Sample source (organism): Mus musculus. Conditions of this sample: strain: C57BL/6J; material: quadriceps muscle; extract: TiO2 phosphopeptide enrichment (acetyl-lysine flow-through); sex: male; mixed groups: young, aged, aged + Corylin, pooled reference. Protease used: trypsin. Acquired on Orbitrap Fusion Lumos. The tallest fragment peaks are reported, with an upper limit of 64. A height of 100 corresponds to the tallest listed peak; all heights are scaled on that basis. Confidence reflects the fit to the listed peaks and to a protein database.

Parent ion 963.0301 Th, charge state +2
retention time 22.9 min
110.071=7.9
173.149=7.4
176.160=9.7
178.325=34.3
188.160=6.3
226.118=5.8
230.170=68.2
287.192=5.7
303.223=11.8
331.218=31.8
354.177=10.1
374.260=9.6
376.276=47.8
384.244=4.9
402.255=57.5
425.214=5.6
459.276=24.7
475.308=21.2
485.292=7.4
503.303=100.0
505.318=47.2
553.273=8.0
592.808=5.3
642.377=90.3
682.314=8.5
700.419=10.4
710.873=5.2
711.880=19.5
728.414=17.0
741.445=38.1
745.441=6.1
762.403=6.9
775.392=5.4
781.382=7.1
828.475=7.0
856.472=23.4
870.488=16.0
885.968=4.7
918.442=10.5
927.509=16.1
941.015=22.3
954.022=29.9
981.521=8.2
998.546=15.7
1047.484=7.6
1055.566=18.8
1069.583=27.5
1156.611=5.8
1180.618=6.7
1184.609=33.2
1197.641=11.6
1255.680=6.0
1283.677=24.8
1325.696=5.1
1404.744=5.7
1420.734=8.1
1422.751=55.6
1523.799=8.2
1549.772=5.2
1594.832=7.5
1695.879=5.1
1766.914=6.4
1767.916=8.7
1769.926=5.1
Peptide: [TMT6plex]-TATPQQAQEVHEK[TMT6plex]
Reliability: 99%
Molecular formula: C77[13C]8H139N21[15N]2O27
Precursor mass error: +1.9 ppm
Protein match: Triosephosphate isomerase (Tpi1, P17751)
Measured neutral mass: 1924.046 Da
Residues the ladder does not order: none
Fragment matches: 110.071 H immonium | 226.118 internal-PQ | 230.170 tag ion | 303.223 a1 | 331.218 b1 | 354.177 internal-PQQ | 374.260 a2 | 376.276 y1 | 384.244 b2-H2O | 402.255 b2 | 425.214 internal-PQQA | 475.308 a3 | 485.292 b3-H2O | 503.303 b3 | 505.318 y2 | 553.273 internal-PQQAQ | 642.377 y3 | 682.314 internal-PQQAQE | 700.419 a5 | 710.873 b11^2+ | 711.880 y10^2+ | 728.414 b5 | 741.445 y4 | 762.403 y11^2+ | 775.392 b12^2+ | 828.475 a6 | 856.472 b6 | 870.488 y5 | 927.509 b7 | 954.022 parent-H2O^2+ | 981.521 y6-NH3 | 998.546 y6 | 1055.566 b8 | 1069.583 y7 | 1156.611 a9 | 1180.618 y8-NH3 | 1184.609 b9 | 1197.641 y8 | 1255.680 a10 | 1283.677 b10 | 1325.696 y9 | 1404.744 y10-H2O | 1420.734 b11 | 1422.751 y10 | 1523.799 y11 | 1549.772 b12 | 1594.832 y12